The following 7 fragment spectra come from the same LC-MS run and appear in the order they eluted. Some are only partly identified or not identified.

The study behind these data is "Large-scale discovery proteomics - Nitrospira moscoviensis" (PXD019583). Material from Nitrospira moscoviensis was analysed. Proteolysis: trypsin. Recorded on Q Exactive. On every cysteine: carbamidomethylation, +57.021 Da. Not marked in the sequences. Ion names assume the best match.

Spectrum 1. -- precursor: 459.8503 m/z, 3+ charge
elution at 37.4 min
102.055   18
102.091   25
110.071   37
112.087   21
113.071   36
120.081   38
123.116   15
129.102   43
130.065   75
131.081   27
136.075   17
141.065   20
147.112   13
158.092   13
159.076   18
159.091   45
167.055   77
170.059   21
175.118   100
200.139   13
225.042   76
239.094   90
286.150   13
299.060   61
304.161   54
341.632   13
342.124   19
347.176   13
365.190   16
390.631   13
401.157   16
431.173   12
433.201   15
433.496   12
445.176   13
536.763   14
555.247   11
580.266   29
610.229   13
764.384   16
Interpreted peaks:
E immonium	102.06
R-NH3 immonium	112.09
F immonium	120.08
a2	131.08
b2-H2O	141.07
y1-NH3	158.09
b2	159.08
W immonium	159.09
y1	175.12
y2-H2O	286.15
y2	304.16
b6^2	342.12
b7-H2O^2	390.63
y3	433.20
y4	580.27
y9^2	610.23
First choice: GTGWDKDFEER and a calcium ion in place of two protons (+37.947 Da), position not fixed by the fragments
Confidence: 90%

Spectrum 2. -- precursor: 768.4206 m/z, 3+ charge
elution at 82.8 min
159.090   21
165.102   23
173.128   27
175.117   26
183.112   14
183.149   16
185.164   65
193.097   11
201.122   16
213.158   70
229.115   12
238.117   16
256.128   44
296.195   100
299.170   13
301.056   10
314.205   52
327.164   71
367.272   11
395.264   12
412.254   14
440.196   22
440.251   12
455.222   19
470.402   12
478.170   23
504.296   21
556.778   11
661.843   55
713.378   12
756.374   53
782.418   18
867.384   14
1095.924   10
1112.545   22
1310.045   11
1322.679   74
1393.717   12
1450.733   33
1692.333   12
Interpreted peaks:
VT-CO internal	173.13
y1	175.12
VT-H2O internal	183.11
a2	185.16
VT internal	201.12
b2	213.16
LD internal	229.12
PSA-H2O internal	238.12
PSA internal	256.13
b3-H2O	296.20
b3	314.21
PSAA internal	327.16
b4-H2O	395.26
PSAAI internal	440.25
y4	504.30
y10^2	556.78
y12^2	661.84
y6	756.37
y15^2	782.42
y10	1112.55
y12	1322.68
y13	1393.72
y14	1450.73
First choice: IVTVPSAAIGAPIGALDHDVMVR via the M+1 peak
Confidence: 90%
Mods: none
Elemental formula: C102H172N28O30S
Share of listed intensity explained: 77%

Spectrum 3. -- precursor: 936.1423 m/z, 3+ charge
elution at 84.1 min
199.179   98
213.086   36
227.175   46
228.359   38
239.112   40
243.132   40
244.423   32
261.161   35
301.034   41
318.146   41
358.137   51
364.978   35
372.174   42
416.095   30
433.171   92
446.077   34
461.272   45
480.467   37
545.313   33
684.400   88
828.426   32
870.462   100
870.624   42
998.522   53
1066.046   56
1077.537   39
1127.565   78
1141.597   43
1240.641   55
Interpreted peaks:
b2	213.09
PYG internal	318.15
b3-H2O	358.14
b4	433.17
y4	461.27
y18^2	1066.05
y9	1141.60
First choice: DPYGIKPLYIGDGHHYWLFASQVK via the M+2 peak
Confidence: 60%

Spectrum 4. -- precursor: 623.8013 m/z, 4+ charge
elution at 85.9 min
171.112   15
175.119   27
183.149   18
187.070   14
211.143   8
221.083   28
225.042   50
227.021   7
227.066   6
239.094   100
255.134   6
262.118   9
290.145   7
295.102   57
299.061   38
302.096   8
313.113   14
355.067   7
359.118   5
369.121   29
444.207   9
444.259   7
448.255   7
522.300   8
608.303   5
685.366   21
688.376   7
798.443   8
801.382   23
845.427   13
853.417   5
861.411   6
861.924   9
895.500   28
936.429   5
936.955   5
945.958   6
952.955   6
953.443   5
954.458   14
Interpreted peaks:
b2	171.11
y1	175.12
GED internal	302.10
GEDG internal	359.12
y7^2	448.26
y4	522.30
PLYYA internal	608.30
y5	685.37
y6	798.44
y12-NH3^2	801.38
y13^2	845.43
y7	895.50
y14-NH3^2	945.96
y14^2	954.46
First choice: IGEDGLW(+31.99)AEDRWHPLYYAIR
Confidence: 30%
Other possibilities: IGEDGLWAEDRW(+31.99)HPLYYAIR, 5%
The site of the modification is ambiguous.

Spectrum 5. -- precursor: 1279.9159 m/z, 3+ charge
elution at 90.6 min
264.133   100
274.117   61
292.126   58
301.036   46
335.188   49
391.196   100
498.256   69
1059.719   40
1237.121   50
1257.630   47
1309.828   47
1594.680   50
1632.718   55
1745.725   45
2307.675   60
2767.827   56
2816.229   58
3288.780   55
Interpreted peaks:
a2	264.13
b2-H2O	274.12
b2	292.13
y3	335.19
b3	391.20
y4	498.26
First choice: QYVIFGN(+0.98)HSLFGHFDWANTGYSHDGVM(+15.99)LQYSTK via the M+1 peak
Confidence: 25%
Other possibilities: QYVIFGNHSLFGHFDWAN(+0.98)TGYSHDGVM(+15.99)LQYSTK via the M+1 peak, 20%; QYVIFGNHSLFGHFDWANTGYSHDGVM(+15.99)LQYSTK via the M+2 peak, 5%; QYVIFGNHSLFGHFDWANTGYSHDGVM(+15.99)LQ(+0.98)YSTK via the M+1 peak, 5%
The extra dalton could be deamidation or an isotope peak.

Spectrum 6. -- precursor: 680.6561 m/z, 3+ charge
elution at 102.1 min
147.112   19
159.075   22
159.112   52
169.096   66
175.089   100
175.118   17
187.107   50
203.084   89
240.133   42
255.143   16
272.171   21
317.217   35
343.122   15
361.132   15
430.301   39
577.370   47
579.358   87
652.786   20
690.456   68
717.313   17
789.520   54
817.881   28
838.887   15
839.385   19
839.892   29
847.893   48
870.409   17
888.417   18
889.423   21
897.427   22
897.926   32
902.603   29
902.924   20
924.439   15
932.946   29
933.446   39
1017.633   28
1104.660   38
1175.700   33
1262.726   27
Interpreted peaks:
a2	175.09
y1	175.12
b2	203.08
y2-NH3	255.14
y2	272.17
y5	579.36
y13-NH3^2	817.88
First choice: MAVSAFYYTFLEPPIPR + a calcium ion in place of two protons (+37.947 Da) (site open)
Confidence: 40%

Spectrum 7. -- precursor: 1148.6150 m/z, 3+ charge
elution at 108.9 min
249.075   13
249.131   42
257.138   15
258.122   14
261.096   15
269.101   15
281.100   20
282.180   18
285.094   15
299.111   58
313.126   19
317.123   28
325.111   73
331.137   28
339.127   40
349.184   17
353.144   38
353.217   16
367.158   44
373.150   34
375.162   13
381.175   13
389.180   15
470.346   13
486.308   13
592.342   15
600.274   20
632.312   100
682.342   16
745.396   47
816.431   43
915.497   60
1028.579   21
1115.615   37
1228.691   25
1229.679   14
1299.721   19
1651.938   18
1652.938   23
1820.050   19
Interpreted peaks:
b2	258.12
API internal	282.18
y3	349.18
APIA internal	353.22
b3	373.15
b5	600.27
y5	632.31
y6	745.40
y7	816.43
y8	915.50
y9	1028.58
y10	1115.62
y11	1228.69
y25-NH3^2	1229.68
y12	1299.72
y16	1651.94
y16+i	1652.94
y18	1820.05
First choice: AWDVQPGDVVVDLTGAPAPIAAALSIVALPWSSR via the M+1 peak
Confidence: 90%
Mods: none
Elemental formula: C158H248N40O46
Share of listed intensity explained: 49%